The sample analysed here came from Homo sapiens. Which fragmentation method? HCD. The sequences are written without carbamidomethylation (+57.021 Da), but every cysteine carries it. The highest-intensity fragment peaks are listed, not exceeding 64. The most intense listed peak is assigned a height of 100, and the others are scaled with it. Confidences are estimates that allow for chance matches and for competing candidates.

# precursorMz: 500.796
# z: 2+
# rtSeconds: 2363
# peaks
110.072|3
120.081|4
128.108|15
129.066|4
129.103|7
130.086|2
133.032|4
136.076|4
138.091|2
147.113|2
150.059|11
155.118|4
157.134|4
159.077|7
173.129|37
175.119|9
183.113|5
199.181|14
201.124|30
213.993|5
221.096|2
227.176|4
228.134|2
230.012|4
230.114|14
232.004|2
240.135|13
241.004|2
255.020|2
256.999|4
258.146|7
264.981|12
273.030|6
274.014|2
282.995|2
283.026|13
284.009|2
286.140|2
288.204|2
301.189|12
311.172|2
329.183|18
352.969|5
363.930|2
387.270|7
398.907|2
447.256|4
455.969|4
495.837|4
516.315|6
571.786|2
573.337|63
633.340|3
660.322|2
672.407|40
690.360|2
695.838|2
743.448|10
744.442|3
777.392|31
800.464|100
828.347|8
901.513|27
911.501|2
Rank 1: VTGAVGEVLR [high, 99%]
Mods: none | Calculated mass: 999.5713 Da | Protein match: Autophagy-related protein 2 homolog B (ATG2B, Q96BY7) | Species: Homo sapiens | Residues whose order the peaks leave open: none
Peak annotations: 800.464 (y8+) | 573.337 (y5+) | 672.407 (y6+) | 173.129 (a2+) | 201.124 (b2+) | 901.513 (y9+) | 329.183 (b4+) | 230.114 (internal TGA) | 240.135 (b3-H2O+) | 301.189 (a4+) | 743.448 (y7+) | 175.119 (y1+) | 159.077 (internal TG) | 258.146 (b3+) | 387.270 (y3+) | 516.315 (y4+) | 183.113 (b2-H2O+) | 129.066 (internal GA) | 311.172 (b4-H2O+) | 228.134 (internal GAV) | 286.140 (internal VGE) | 288.204 (y2+)